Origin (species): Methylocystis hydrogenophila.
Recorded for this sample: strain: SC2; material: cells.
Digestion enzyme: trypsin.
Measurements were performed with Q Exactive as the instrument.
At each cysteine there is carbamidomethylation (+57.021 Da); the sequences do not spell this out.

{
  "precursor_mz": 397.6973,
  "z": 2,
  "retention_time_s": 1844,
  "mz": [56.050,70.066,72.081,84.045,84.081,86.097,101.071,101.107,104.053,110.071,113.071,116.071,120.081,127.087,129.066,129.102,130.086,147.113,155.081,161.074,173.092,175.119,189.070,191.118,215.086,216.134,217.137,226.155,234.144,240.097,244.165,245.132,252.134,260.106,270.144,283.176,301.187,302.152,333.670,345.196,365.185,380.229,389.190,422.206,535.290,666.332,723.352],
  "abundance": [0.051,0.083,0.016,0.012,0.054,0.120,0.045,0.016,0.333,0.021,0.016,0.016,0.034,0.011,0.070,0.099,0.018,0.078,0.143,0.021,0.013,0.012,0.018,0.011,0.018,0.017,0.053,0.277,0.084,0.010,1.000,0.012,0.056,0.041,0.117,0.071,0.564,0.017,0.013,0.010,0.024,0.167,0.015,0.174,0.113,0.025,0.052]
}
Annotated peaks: 84.081 (immonium K-NH3), 86.097 (immonium L/I), 101.071 (a2), 101.107 (immonium K), 104.053 (immonium M), 129.066 (b2), 129.102 (y1-H2O), 130.086 (y1-NH3), 147.113 (y1), 216.134 (y2-H2O), 234.144 (y2), 260.106 (b3), 302.152 (internal GMI), 333.670 (y6^2), 365.185 (y3), 422.206 (y4), 535.290 (y5), 666.332 (y6), 723.352 (y7)
Likeliest peptide: AGMIGMSK
Posterior probability: 0.99
Modifications: none
Theoretical neutral mass: 793.3826 Da
Intensity explained: 33%
Cleavages seen: 7 of 7